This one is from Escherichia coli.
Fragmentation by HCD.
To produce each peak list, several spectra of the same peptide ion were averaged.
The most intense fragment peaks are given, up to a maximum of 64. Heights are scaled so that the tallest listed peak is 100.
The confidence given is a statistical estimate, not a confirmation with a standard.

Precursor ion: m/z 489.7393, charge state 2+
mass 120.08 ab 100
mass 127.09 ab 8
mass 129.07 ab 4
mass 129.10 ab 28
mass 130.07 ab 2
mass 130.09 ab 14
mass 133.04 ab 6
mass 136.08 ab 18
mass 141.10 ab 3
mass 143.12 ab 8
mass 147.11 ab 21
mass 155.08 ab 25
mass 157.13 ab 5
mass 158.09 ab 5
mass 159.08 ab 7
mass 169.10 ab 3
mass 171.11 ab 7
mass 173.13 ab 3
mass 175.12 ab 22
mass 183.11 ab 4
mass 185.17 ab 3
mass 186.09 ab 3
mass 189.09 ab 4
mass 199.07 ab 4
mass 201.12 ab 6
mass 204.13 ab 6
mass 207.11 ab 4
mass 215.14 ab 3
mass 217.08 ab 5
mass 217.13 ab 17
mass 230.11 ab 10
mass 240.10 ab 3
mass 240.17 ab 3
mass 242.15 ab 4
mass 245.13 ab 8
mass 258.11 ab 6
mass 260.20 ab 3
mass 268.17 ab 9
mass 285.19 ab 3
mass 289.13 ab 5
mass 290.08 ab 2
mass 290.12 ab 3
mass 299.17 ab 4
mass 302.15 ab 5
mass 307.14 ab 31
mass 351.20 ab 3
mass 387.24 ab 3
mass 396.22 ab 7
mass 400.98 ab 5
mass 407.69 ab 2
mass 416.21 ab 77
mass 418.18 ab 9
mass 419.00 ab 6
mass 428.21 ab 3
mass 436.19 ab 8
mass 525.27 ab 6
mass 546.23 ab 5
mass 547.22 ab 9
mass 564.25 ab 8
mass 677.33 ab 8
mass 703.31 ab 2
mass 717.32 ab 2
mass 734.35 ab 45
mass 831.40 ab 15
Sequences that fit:
- FPGLQEC[+57.0215]K, probability 0.99
Modified residues: carbamidomethylation on C7 | Chemical formula: C43H67N11O13S | Monoisotopic mass: 977.4641 Da
Labelled peaks: y1 at 147.11; y2 at 307.14; y3 at 436.19; y4 at 564.25; y5 at 677.33; y6 at 734.35; y7 at 831.40; y7^2+ at 416.21; b2 at 245.13; b3 at 302.15; y1-18 at 129.10; y1-17 at 130.09; y2-18 at 289.13; y2-17 at 290.12; y3-18 at 418.18; y4-18 at 546.23; y4-17 at 547.22; y6-17 at 717.32; y7-17^2+ at 407.69; a2 at 217.13; internal-PG-28 at 127.09; internal-GL-28 at 143.12; internal-PG at 155.08; internal-GL at 171.11; internal-QE-28 at 230.11; internal-QE-18 at 240.10; internal-LQ at 242.15; internal-QE at 258.11; internal-PGL at 268.17; internal-EC[+57.0215] at 290.08; internal-GLQ at 299.17; internal-PGLQ at 396.22; internal-GLQE at 428.21; internal-PGLQE at 525.27; immonium F at 120.08; immonium C(cam) at 133.04